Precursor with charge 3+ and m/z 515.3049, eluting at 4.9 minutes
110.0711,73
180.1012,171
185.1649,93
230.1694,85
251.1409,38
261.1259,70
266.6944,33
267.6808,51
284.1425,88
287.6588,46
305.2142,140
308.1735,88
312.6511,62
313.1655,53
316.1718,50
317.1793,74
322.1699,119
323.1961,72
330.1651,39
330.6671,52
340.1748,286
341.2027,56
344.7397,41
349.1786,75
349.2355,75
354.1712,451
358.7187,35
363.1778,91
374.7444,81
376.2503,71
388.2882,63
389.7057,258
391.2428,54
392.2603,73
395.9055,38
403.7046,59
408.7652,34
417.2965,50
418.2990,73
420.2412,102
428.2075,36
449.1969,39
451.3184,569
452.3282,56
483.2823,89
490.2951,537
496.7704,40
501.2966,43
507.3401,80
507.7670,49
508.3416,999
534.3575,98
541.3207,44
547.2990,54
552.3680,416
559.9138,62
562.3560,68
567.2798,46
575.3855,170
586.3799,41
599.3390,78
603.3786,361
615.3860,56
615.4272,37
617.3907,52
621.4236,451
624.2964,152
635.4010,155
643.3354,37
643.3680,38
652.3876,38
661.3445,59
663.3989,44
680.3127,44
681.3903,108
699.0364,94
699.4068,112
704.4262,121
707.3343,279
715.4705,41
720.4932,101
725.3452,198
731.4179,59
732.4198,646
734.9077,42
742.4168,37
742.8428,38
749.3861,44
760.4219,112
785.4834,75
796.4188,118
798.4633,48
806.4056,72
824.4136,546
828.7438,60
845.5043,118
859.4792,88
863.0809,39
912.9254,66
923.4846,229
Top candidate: (tmtpro)-DM(ox)GTVVLGK(tmtpro) - 99%
Mods: a TMTpro tag on the N-terminus, oxidation on M2 and a TMTpro tag on K9
Formula: C55[13C]14H120N12[15N]4O20S
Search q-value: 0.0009
Peak labels:
- cleaved tag, 305.2142
- b1, 420.2412
- y1, 451.3184
- y2, 508.3416
- b2, 567.2798
- y3, 621.4236
- b3, 624.2964
- b4-CH4SO, 661.3445
- b4-H2O, 707.3343
- y4, 720.4932
- b4, 725.3452
- a5, 796.4188
- b5-H2O, 806.4056
- b5, 824.4136
- b6-CH4SO, 859.4792
- b6, 923.4846

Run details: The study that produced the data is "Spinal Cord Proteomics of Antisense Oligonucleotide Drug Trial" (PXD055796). Sample: Homo sapiens. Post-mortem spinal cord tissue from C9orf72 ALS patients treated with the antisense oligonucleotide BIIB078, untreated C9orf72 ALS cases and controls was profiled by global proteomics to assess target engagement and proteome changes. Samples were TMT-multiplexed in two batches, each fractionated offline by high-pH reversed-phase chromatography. The sample: run type: fraction series; material: spinal cord tissue; extract: high-pH reversed-phase peptide fraction; fraction: 05. Digestion protease: trypsin. For these measurements the instrument was Orbitrap Astral and fragmentation was done by HCD.